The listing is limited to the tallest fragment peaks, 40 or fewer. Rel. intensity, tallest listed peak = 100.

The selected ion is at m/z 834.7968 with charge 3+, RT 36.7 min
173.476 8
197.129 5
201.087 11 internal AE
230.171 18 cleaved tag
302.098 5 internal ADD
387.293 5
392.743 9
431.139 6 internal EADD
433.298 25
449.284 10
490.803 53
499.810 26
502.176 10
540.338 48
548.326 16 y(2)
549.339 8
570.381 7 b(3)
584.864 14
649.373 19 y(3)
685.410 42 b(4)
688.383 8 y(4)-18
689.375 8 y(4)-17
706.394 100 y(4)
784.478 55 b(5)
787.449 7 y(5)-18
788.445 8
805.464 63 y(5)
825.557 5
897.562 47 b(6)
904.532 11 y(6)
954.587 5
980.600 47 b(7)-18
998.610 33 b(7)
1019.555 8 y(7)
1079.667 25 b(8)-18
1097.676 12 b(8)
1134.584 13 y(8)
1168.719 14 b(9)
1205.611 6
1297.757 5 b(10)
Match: (+229.16)-NLLDVITVAEADDVVGTD(+57.02)K(+229.16)
How sure: 0.90
Mods: a TMT 6/10/11-plex tag on the N-terminus, carbamidomethylation on D18 and a TMT 6/10/11-plex tag on K19
Intensity explained: 70%

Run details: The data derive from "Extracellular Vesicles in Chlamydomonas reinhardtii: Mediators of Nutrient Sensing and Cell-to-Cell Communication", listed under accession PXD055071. The specimen is from Chlamydomonas reinhardtii. Sample details: material: extracellular vesicles from culture medium. Digestion protease: trypsin. MS2 spectra: HCD, acquired on Orbitrap Fusion.